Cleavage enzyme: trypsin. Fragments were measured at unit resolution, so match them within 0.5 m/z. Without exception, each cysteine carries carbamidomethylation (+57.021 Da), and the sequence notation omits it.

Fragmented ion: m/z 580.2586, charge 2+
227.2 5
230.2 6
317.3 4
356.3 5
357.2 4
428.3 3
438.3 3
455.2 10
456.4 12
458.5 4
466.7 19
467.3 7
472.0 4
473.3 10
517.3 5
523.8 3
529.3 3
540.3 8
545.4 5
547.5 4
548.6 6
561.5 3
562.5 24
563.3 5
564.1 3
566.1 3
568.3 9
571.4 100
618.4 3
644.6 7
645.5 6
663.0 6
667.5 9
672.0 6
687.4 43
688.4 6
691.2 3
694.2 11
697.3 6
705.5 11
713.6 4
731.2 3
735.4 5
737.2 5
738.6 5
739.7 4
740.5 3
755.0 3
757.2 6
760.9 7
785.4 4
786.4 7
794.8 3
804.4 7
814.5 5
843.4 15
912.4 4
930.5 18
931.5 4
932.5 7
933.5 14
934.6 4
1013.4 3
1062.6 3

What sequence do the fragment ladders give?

In neutral form, the 2+ precursor at m/z 580.2586 has a mass of 1158.503 Da.

y series read C-terminus first; origin at water plus a proton (19.018):
y? 540.3: +521.3 = a gap (residues unknown)
y? 687.4: +147.1 = F
y? 786.4: +99.0 = V
y? 843.4: +57.0 = G
y? 930.5: +87.1 = S
Interval from the last y ion to the full peptide (MH+): 229.0 = a gap that fits D + N, or K/Q + T (order open)

For the b series, read from the N-terminus and start from a proton (1.007):
b2 230.2: +229.2 = a gap that fits D + N, or K/Q + T (order open)
b3 317.3: +87.1 = S
b? 473.3: +156.0 = a gap that fits R, or G + V (order open)
b? 735.4: +262.1 = a gap that fits D + F, or D + M(+15.99), or M + M, or V + Y (order open)
b? 1013.4: +278.0 = a gap that fits D + Y, or F + M, or M + M(+15.99) (order open)
What is left from the last b ion to MH+ less water: 128.1 = K/Q

Joining the ladders at b 735.4 and y 540.3: 115.2 = D

What the steps support is [229.2]SGVFD[278.0](K/Q); they leave the rest open.

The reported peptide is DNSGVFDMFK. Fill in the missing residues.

229.2 = DN (calculated 229.070)
278.0 = MF (calculated 278.109)
The whole peptide comes to 1158.502 Da, against 1158.503 measured.

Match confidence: 99%
Assignments:
mz,ion
571.4,precursor-H2O++
687.4,y5
930.5,y8
843.4,y7
455.2,b5-H2O
473.3,b5
540.3,y4
786.4,y6
688.4,y5 isotope
230.2,b2
356.3,b4-H2O
735.4,b7
931.5,y8 isotope
317.3,b3
912.4,y8-H2O
1013.4,b9